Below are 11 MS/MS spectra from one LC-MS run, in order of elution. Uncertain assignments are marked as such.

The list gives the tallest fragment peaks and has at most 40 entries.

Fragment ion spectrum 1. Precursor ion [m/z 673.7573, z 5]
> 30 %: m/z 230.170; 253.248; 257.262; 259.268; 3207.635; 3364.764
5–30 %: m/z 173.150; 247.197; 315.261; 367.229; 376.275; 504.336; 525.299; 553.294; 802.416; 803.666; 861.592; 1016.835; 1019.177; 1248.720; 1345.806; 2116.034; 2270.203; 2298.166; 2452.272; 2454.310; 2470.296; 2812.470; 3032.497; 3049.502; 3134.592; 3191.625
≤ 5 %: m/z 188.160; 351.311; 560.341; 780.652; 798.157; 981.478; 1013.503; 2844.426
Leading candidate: [+229.1629]-HGEWRP[+15.9949]SYEK[+229.1629]QEDEEEK[+229.1629]QK[+229.1629] - 0.40 / [+229.1629]-HGEW[+15.9949]RPSYEK[+229.1629]QEDEEEK[+229.1629]QK[+229.1629] - 0.25 / other - 0.35
The site of the modification is ambiguous.
Peak identities under the best match:
230.17 whole tag
3364.76 precursor
553.29 b3
1248.72 y6
2812.47 y16
376.28 y1
861.59 y3
504.34 y2
2452.27 y14-H2O
367.23 b1
2470.30 y14
525.30 a3
802.42 y9-NH3²⁺
2270.20 y12
2844.43 b17-NH3
560.34 y5²⁺

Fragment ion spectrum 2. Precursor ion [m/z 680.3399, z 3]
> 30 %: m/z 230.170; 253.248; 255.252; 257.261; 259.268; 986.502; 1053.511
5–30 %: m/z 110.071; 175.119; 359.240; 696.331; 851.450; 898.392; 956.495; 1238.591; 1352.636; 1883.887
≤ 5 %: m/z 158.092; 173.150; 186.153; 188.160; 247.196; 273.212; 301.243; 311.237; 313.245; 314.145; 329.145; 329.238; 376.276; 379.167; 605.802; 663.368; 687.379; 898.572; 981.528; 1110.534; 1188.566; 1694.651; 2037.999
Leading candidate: [+229.1629]-C[+45.9877]K[+229.1629]DSN[+0.9840]GQNAQEALR - 0.90
Peak identities:
230.17 whole tag
1053.51 b5
986.50 y9
851.45 b3
175.12 y1
1352.64 b8
359.24 y3
1238.59 b7
158.09 y1-NH3
687.38 y6
1110.53 b6
1188.57 y11
314.15 QNA internal
329.15 AQE internal
379.17 b1

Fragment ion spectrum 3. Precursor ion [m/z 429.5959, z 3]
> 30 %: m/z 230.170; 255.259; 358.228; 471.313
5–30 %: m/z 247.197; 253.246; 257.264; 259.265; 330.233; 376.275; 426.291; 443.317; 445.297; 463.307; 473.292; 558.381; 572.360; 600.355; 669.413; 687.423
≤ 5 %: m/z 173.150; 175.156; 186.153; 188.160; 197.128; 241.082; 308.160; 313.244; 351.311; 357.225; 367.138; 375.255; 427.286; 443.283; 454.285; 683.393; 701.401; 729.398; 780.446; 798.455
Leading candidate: [+229.1629]-QLEELS[-18.0106]K[+229.1629] - 0.45 / [+229.1629]-QIEELS[-18.0106]K[+229.1629] - 0.45
These differ only by I and L, which have the same mass.
Peak identities under the best match:
358.23 b1
230.17 whole tag
471.31 b2
330.23 a1
600.36 b3
558.38 y3
443.32 a2
445.30 y2
376.28 y1
687.42 y4
669.41 y4-H2O
572.36 a3
729.40 b4
798.46 y5-H2O
701.40 a4
454.29 b2-NH3
427.29 y2-H2O

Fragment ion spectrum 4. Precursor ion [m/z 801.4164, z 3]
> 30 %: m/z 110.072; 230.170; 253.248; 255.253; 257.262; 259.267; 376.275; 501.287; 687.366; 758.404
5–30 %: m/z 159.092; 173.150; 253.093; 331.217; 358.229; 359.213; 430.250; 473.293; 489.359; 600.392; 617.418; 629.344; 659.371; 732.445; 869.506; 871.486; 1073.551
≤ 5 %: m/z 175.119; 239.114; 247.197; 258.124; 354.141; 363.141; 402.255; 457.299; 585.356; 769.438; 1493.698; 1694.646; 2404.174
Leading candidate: [+229.1629]-EAAWALSN[+0.9840]GTSGGTHDQIK[+229.1629] - 0.90
Calculated monoisotopic mass: 2401.2279 Da | Precursor mass error: -0.2 ppm | Backbone bonds with an ion: 12 of 18 | From protein: Importin subunit alpha (KIW84_014366, A0A9D5BN01) | Residues: 388-406
Peak identities:
230.17 whole tag
501.29 b3
376.28 y1
758.40 b5
687.37 b4
110.07 Imm-H
732.45 y4
430.25 b2
617.42 y3
489.36 y2
359.21 b1
869.51 y5
871.49 b6
659.37 a4
159.09 Imm-W
600.39 y3-NH3
331.22 a1
253.09 HD internal
473.29 a3
1073.55 b8
402.26 a2
239.11 TH internal
258.12 AW internal
354.14 THD internal

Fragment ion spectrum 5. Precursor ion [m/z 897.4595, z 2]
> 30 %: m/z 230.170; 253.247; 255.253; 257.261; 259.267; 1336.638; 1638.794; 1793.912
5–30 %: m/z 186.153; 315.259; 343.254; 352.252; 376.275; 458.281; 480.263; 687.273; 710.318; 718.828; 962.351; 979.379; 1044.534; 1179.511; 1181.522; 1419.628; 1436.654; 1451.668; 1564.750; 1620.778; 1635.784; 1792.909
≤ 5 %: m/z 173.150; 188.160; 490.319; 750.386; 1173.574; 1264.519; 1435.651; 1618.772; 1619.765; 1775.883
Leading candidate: not identified

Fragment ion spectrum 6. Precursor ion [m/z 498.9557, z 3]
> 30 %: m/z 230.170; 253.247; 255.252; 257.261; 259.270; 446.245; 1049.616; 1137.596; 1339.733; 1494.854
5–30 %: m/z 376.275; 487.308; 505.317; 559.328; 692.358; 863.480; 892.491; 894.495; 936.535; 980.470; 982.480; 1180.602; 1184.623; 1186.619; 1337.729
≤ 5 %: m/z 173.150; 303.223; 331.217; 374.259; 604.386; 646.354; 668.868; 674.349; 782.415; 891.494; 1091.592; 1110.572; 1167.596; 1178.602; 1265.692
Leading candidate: unidentified

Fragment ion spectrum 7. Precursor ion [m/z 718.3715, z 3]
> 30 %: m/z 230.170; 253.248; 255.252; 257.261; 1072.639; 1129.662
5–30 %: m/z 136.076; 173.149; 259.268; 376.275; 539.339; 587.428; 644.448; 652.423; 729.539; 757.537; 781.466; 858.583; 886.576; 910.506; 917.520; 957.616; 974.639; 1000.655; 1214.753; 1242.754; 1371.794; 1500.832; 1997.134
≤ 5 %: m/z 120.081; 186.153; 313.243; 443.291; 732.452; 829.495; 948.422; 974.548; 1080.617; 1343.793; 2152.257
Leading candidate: [+229.1629]-NTDSWDEPFPPASTK[+229.1629] via the M+3 peak - 0.55 / [+229.1629]-GGRGGQSSDSDSHRYK[+229.1629] via the M+1 peak - 0.15 / other - 0.30
The fragments do not clearly separate these candidates.
Peak identities under the best match:
230.17 whole tag
376.28 y1
829.50 y6
120.08 Imm-F
732.45 y5
948.42 b6

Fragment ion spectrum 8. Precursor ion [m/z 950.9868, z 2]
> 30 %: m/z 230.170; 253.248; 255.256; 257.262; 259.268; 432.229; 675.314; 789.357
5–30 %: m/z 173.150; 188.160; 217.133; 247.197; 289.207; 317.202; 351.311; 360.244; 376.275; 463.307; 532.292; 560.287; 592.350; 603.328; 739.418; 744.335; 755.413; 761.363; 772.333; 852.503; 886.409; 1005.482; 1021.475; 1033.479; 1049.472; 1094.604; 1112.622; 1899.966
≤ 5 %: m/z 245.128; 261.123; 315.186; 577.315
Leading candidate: [+229.1629]-SDQDNP[+15.9949]FIFESK[+229.1629] - 0.65 / other - 0.35
Peak identities:
230.17 whole tag
675.31 b4
432.23 b2
789.36 b5
463.31 y2
376.28 y1
739.42 y4
592.35 y3
560.29 b3
761.36 a5
317.20 b1
1112.62 y7
852.50 y5
289.21 a1
772.33 b5-NH3
1049.47 b7
1021.48 a7
1094.60 y7-H2O
532.29 a3

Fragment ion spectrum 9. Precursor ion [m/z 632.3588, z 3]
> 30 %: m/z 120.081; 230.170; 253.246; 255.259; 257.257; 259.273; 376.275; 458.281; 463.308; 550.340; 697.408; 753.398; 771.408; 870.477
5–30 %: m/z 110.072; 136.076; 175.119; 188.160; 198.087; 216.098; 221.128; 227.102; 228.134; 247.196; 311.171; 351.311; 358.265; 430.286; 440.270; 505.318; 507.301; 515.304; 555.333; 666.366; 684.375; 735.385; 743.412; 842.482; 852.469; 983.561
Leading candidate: [+229.1629]-K[+100.0160]PESVLNTFSSK[+229.1629] - 0.90
Calculated monoisotopic mass: 1894.0453 Da | Precursor mass error: +4.9 ppm | Backbone bonds with an ion: 10 of 11 | From protein: p54 protein (p54, O49927) | Residues: 227-238
Peak identities:
550.34 y3
458.28 b1
771.41 b4
230.17 whole tag
870.48 b5
753.40 b4-H2O
376.28 y1
463.31 y2
697.41 y4
120.08 Imm-F
684.38 b3
842.48 a5
983.56 b6
430.29 a1
555.33 b2
216.10 NT internal
358.27 y1-H2O
198.09 NT-H2O internal
852.47 b5-H2O
227.10 PE internal
666.37 b3-H2O
743.41 a4
228.13 LN internal

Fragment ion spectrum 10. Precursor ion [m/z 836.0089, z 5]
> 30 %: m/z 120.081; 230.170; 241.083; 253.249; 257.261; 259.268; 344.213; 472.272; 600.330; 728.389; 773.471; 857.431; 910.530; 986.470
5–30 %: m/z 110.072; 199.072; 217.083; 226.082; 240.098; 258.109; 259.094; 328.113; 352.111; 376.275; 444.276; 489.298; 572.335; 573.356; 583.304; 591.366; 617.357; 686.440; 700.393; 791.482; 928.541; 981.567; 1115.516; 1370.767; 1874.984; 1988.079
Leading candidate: [+229.1629]-GGQQQEEESEEQNEGNSVLSGFNVEFLAHSLNT[-18.0106]K[+229.1629] - 0.35 / other - 0.65
Peak identities:
600.33 b4
472.27 b3
728.39 b5
857.43 b6
241.08 EE-H2O internal
910.53 y6
773.47 y5
344.21 b2
230.17 whole tag
120.08 Imm-F
986.47 b7
240.10 QE-H2O internal
981.57 y7
259.09 EE internal
1115.52 b8
573.36 y3
258.11 QE internal
376.28 y1
444.28 a3
199.07 ES-H2O internal
686.44 y4
110.07 Imm-H
1988.08 y16
572.34 a4
217.08 ES internal
1370.77 y10
700.39 a5
1874.98 y15
583.30 b4-NH3

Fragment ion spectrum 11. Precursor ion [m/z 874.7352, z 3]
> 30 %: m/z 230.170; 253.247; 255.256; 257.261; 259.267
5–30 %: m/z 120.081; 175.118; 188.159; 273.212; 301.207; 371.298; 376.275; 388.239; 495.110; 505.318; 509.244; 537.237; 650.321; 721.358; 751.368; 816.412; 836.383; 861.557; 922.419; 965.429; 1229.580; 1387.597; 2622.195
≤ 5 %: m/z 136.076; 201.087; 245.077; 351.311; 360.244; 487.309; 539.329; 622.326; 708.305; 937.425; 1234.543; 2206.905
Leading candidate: [+229.1629]-ASC[+45.9877]LADEVAEEIQNTPC[+45.9877]EK[+229.1629] and a sodium ion in place of a proton (+21.982 Da), position not fixed by the fragments - 0.40 / other - 0.60
Peak identities:
230.17 whole tag
836.38 b6
376.28 y1
2622.20 precursor
301.21 b1
965.43 b7
751.37 y4
537.24 b3
273.21 a1
388.24 b2
650.32 b4
721.36 b5
509.24 a3
505.32 y2
360.24 a2
487.31 y2-H2O
622.33 a4

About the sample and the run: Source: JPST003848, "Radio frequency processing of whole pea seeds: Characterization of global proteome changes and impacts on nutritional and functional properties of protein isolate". The sample was sourced from Lathyrus oleraceus subsp. oleraceus. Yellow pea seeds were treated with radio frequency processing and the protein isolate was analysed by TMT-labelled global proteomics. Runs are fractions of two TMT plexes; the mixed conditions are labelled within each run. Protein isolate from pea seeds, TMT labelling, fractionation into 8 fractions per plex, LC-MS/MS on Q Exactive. Experimental condition: material: seed protein isolate. The sample was digested using trypsin. Measured on Q Exactive.